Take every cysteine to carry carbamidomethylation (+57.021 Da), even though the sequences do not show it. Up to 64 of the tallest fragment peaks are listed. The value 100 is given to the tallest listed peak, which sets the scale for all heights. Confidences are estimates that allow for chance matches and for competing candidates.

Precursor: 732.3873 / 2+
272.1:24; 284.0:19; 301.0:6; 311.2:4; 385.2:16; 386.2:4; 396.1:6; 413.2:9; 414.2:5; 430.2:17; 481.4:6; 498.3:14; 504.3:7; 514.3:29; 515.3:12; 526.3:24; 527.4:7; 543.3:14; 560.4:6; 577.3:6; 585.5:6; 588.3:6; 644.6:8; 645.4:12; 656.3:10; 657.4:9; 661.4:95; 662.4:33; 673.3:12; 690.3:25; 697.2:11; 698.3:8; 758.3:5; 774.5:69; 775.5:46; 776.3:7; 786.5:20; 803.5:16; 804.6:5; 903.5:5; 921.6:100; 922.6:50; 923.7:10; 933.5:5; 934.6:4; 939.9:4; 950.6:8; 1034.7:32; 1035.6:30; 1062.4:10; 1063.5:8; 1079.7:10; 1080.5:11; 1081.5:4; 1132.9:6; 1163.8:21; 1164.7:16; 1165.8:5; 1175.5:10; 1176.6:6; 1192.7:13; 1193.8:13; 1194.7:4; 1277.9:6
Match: WNELFIFEIPR [99%]
Mods: none
Monoisotopic mass: 1462.7609 Da
Share of listed intensity explained: 69%
Backbone bonds with an ion: 8 of 10
Order not fixed by the main ion series: W1-N2, P10-R11
Interpreted peaks:
272.1:24 <y2>; 284.0:19 <b2-17>; 301.0:6 <unassigned>; 311.2:4 <unassigned>; 385.2:16 <y3>; 386.2:4 <y3 13C>; 396.1:6 <unassigned>; 413.2:9 <b3-17>; 414.2:5 <unassigned>; 430.2:17 <b3>; 481.4:6 <unassigned>; 498.3:14 <unassigned>; 504.3:7 <unassigned>; 514.3:29 <y4>; 515.3:12 <unassigned>; 526.3:24 <b4-17>; 527.4:7 <b4-17 13C>; 543.3:14 <b4>; 560.4:6 <unassigned>; 577.3:6 <unassigned>; 585.5:6 <unassigned>; 588.3:6 <unassigned>; 644.6:8 <unassigned>; 645.4:12 <unassigned>; 656.3:10 <unassigned>; 657.4:9 <unassigned>; 661.4:95 <y5>; 662.4:33 <y5 13C>; 673.3:12 <b5-17>; 690.3:25 <b5>; 697.2:11 <unassigned>; 698.3:8 <unassigned>; 758.3:5 <unassigned>; 774.5:69 <y6>; 775.5:46 <unassigned>; 776.3:7 <unassigned>; 786.5:20 <b6-17>; 803.5:16 <b6>; 804.6:5 <b6 13C>; 903.5:5 <y7-18>; 921.6:100 <y7>; 922.6:50 <y7 13C>; 923.7:10 <unassigned>; 933.5:5 <b7-17>; 934.6:4 <unassigned>; 939.9:4 <unassigned>; 950.6:8 <b7>; 1034.7:32 <y8>; 1035.6:30 <unassigned>; 1062.4:10 <b8-17>; 1063.5:8 <b8-17 13C>; 1079.7:10 <unassigned>; 1080.5:11 <unassigned>; 1081.5:4 <unassigned>; 1132.9:6 <unassigned>; 1163.8:21 <y9>; 1164.7:16 <y9 13C>; 1165.8:5 <unassigned>; 1175.5:10 <unassigned>; 1176.6:6 <unassigned>; 1192.7:13 <b9>; 1193.8:13 <unassigned>; 1194.7:4 <unassigned>; 1277.9:6 <unassigned>

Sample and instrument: Species: Populus tremula x Populus alba. Recorded for this sample: strain: INRA 717-1B4; material: leaf; extract: chitin bead affinity pull-down, SDS-PAGE gel slice in-gel tryptic digest. Proteolysis: trypsin. Spectra were acquired on LTQ Orbitrap Velos. Expect fragment mass errors of up to 0.5 m/z.